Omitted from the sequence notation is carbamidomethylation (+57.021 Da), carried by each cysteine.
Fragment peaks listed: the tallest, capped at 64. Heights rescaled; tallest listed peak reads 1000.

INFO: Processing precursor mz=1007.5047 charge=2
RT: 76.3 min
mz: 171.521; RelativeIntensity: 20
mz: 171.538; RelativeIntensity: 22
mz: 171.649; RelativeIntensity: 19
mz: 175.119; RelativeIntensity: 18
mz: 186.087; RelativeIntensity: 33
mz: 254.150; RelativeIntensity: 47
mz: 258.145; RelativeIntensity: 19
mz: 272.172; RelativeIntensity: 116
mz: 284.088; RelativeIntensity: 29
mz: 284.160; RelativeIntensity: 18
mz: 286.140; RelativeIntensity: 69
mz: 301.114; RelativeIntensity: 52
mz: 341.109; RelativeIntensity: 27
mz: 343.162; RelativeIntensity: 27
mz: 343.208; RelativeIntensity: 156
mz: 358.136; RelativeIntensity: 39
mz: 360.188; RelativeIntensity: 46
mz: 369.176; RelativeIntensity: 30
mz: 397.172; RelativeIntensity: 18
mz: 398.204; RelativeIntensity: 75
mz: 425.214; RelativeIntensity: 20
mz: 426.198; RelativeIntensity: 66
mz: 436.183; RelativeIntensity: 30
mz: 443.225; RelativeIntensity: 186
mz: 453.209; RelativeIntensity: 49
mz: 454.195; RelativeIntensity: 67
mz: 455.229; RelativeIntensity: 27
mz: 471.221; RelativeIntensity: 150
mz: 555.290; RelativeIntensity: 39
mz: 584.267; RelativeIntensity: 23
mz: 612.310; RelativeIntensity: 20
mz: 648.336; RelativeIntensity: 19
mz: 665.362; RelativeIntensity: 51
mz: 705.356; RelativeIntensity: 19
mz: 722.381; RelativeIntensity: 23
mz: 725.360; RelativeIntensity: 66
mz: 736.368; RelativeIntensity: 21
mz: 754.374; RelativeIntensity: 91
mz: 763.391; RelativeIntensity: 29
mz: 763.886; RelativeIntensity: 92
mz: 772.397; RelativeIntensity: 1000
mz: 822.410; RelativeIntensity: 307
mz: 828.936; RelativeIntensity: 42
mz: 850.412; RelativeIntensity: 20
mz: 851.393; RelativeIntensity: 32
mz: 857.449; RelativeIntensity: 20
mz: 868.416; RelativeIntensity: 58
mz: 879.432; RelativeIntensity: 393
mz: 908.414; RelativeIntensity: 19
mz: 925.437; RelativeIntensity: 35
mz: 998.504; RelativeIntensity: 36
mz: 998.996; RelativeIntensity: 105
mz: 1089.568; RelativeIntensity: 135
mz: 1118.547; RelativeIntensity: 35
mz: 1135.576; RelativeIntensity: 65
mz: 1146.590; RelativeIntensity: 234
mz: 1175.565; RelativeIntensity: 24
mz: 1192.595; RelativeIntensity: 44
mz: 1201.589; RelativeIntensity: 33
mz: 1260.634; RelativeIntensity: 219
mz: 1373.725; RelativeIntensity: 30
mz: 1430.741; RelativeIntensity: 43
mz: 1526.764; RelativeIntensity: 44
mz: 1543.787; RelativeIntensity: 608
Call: GQDGLP[Oxidation]GLNGPIGPP[Oxidation]GPDAPR
P(correct): 90%
Elemental formula: C86H136N26O30 | Precursor mass error: +1.6 ppm | Bond coverage: 17 of 20 | Organism: Pristionchus pacificus | Neutral mass: 2012.995 Da
Annotation:
y1	175.119
y2	272.172
y3	343.208
y5	555.290
y6	612.310
y7	725.360
y8	822.410
y9	879.432
y11	1089.568
y12	1146.590
y13	1260.634
y14	1373.725
y15	1430.741
y16	1543.787
y16(2+)	772.397
y17(2+)	828.936
y18(2+)	857.449
b2	186.087
b3	301.114
b4	358.136
b5	471.221
b6	584.267
b8	754.374
b9	868.416
b10	925.437
b12	1135.576
b13	1192.595
y16-NH3	1526.764
y16-H2O(2+)	763.391
y16-NH3(2+)	763.886
b3-NH3	284.088
b4-NH3	341.109
b5-H2O	453.209
b5-NH3	454.195
b8-H2O	736.368
b9-H2O	850.412
b9-NH3	851.393
b10-NH3	908.414
b12-NH3	1118.547
b13-NH3	1175.565
a5	443.225
precursor-H2O(2+)	998.504
precursor-NH3(2+)	998.996
internal-GLP[Oxidation]	284.160
internal-DGL	286.140
internal-P[Oxidation]GLN	398.204

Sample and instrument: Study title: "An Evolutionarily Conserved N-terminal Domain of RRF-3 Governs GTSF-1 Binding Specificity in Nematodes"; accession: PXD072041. Species listed for the study: Caenorhabditis briggsae and Pristionchus pacificus. Recorded for this sample: material: whole animals (gravid adults); genotype: wild type; treatment: IgG control (rabbit IgG); time: adult; extract: immunoprecipitation. The protein sample was treated with trypsin for digestion. These are HCD spectra acquired on Q Exactive Plus.